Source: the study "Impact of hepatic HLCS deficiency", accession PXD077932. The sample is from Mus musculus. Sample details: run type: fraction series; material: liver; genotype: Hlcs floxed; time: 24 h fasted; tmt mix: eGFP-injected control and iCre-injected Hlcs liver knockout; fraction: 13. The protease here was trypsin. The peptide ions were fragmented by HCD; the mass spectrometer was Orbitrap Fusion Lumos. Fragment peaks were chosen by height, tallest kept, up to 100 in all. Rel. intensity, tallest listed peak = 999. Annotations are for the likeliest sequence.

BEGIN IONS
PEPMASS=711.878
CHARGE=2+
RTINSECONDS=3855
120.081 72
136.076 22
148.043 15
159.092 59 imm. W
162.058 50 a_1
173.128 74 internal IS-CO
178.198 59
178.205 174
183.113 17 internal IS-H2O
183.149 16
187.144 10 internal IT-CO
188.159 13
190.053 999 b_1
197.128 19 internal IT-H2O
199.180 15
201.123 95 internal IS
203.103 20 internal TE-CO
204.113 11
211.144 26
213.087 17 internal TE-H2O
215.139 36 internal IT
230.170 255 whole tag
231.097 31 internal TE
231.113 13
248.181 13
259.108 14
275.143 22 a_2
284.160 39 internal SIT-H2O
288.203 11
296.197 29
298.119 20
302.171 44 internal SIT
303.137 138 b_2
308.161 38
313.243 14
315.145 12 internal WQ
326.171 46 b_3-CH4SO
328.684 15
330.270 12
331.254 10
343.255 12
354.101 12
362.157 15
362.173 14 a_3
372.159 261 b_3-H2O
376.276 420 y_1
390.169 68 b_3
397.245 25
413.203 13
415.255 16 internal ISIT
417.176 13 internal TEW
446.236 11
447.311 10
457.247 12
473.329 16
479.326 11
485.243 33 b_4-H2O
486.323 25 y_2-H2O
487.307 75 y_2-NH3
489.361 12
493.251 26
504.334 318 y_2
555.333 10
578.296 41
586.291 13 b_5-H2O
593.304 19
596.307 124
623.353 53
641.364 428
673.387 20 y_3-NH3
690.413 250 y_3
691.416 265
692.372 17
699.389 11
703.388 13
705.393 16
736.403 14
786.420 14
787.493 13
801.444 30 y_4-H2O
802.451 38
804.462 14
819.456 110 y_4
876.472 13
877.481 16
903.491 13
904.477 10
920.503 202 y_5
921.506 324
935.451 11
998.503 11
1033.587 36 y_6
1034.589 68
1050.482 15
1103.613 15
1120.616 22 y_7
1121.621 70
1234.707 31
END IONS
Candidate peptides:
  [Acetyl]-M[Oxidation]ISITEWQK[TMT6plex]	confident, 99%
Mods: acetylation on the N-terminus, oxidation on M1 and a TMT 6/10/11-plex tag on K9; Share of listed intensity explained: 61%; Backbone bonds with an ion: 8 of 8; Order not shown by the fragments: none